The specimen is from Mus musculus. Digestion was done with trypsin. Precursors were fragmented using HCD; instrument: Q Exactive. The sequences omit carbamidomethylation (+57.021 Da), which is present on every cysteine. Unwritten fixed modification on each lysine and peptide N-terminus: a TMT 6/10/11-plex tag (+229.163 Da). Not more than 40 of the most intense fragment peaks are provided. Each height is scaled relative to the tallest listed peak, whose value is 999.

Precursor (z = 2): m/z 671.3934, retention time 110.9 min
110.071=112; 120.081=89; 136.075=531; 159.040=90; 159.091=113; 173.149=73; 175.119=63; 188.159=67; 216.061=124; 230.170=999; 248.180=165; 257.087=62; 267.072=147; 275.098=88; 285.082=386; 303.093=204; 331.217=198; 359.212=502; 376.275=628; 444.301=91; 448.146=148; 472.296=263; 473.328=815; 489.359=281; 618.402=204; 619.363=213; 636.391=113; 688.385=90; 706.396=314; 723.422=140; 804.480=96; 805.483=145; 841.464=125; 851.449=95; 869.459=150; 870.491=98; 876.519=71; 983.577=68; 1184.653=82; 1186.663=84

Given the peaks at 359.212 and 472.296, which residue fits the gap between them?
Between the peaks lies a gap of 113.084, matching leucine or isoleucine (L/I), for which the residue mass is 113.084.

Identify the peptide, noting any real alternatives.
{"ELFSYPK": 0.99}

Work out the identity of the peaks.
376.275 is y1, 473.328 is y2, 636.391 is y3, 723.422 is y4, 870.491 is y5, 983.577 is y6, 359.212 is b1, 472.296 is b2, 619.363 is b3, 706.396 is b4, 869.459 is b5, 688.385 is b4-H2O, 851.449 is b5-H2O, 331.217 is a1, 444.301 is a2, 841.464 is a5, 120.081 is imm. F, 136.075 is imm. Y, 230.170 is cleaved tag

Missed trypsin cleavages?
None present.